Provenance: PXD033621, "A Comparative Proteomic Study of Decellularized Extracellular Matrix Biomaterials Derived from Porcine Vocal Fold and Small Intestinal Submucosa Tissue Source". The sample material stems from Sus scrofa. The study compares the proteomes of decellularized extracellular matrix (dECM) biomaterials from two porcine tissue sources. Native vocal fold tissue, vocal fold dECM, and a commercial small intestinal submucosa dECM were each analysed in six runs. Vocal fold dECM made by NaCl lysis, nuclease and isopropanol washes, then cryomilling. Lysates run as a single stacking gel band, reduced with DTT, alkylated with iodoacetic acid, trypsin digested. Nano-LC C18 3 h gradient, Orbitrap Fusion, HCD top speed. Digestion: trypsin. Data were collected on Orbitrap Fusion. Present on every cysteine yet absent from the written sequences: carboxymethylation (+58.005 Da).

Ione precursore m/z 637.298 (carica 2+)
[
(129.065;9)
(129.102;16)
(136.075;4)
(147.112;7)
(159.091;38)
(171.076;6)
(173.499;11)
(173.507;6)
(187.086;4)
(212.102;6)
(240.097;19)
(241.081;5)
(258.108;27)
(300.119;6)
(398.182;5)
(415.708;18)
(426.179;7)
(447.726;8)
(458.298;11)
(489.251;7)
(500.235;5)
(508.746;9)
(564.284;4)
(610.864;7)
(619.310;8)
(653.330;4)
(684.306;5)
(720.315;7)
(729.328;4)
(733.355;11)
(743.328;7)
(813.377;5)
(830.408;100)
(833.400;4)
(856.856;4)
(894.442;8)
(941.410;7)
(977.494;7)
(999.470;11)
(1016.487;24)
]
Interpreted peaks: y1-H2O 129.102, y1 147.112, imm W 159.091, PN internal 212.102, b2-H2O 240.097, b2-NH3 241.081, b2 258.108, WPN internal 398.182, y7++ 415.708, b3-H2O 426.179, y4 458.298, y8-NH3++ 500.235, y8++ 508.746, y5 619.310, PNCPTI internal 684.306, y6 733.355, y7-NH3 813.377, y7 830.408, y8 1016.487
Assignment: EQWPNCPTIK, probability 0.99
Mods: only the fixed ones; Elemental formula: C56H84N14O18S; Calculated mass: 1272.5809 Da; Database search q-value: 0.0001; Protein match: Cathepsin B (CTSB, A1E295); Location: 88-97; Measured neutral mass: 1272.581 Da; Order taken from the database: E1-Q2, P7-I9